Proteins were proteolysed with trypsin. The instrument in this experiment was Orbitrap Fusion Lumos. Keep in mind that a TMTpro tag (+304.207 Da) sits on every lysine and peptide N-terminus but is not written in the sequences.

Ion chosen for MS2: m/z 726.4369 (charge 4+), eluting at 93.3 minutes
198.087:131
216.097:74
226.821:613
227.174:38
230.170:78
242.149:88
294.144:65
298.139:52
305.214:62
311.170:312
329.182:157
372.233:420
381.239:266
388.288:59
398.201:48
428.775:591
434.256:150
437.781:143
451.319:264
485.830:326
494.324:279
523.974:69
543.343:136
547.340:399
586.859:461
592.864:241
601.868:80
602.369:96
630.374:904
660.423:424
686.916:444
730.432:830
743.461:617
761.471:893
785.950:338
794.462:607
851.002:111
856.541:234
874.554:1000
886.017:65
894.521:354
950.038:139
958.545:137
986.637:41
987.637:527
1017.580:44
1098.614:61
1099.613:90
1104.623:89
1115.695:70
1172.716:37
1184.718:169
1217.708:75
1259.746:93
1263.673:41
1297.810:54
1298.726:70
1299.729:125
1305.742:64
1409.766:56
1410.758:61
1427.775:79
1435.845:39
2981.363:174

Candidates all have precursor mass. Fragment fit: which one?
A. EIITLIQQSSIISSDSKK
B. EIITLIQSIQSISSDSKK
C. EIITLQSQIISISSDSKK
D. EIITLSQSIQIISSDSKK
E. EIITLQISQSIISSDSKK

(B)
b and y ion matches: 18 for A, 20 for B, 15 for C, 14 for D and 17 for E.

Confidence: 99%
Annotation: 198.087: internal QS-H2O, 216.097: internal QS, 227.174: internal II, 242.149: internal IQ, 305.214: whole tag, 311.170: internal IQS-H2O, 329.182: internal IQS, 434.256: b1+, 451.319: y1+, 485.830: y3++, 543.343: y4++, 547.340: b2+, 586.859: y5++, 630.374: y6++, 660.423: b3+, 686.916: y7++, 730.432: y8++, 743.461: b4-H2O+, 761.471: b4+, 785.950: y9-NH3++, 794.462: y9++, 851.002: y10++, 856.541: b5-H2O+, 874.554: b5+, 894.521: y11++, 950.038: y12-NH3++, 958.545: y12++, 987.637: b6+, 1115.695: b7+, 1172.716: y5+, 1184.718: b8-H2O+, 1217.708: b17-H2O++, 1259.746: y6+, 1297.810: b9-H2O+